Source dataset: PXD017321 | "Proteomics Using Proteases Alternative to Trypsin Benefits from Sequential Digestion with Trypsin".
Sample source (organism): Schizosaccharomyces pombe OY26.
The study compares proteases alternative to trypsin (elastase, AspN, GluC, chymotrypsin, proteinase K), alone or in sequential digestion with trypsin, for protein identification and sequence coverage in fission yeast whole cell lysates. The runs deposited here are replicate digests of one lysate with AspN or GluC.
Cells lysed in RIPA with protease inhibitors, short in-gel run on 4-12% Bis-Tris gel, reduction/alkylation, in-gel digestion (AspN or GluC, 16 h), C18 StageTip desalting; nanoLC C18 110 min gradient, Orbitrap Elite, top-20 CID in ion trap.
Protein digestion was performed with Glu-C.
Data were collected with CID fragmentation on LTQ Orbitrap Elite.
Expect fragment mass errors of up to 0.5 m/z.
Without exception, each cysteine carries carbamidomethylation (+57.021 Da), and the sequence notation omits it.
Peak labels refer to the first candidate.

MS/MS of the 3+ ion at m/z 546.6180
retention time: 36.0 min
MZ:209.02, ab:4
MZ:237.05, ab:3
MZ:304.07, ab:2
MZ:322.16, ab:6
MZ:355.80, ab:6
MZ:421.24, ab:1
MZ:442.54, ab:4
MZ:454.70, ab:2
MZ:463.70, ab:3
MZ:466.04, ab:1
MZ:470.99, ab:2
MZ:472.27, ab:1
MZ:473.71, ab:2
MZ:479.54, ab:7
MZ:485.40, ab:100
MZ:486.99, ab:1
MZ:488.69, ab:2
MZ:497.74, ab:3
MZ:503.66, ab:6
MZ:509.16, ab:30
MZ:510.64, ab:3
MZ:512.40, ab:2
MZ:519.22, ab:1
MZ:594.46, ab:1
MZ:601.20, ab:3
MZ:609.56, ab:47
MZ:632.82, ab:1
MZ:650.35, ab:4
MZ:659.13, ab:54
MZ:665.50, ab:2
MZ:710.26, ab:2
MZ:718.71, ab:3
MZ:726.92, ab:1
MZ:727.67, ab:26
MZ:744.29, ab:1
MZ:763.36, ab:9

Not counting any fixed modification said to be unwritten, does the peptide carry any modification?
None to report.

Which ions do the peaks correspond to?
m/z 355.80: y5 2+
m/z 463.70: y7 2+
m/z 609.56: y9 2+
m/z 659.13: y10 2+
m/z 727.67: y11 2+
m/z 485.40: y11 3+
m/z 763.36: y12 2+
m/z 509.16: y12 3+
m/z 322.16: b3

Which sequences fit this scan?
IAHVYKTDRSRYE (prob. 99%)

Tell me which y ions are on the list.
y5, y7, y9, y10, y11 and y12.

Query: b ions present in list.
b3.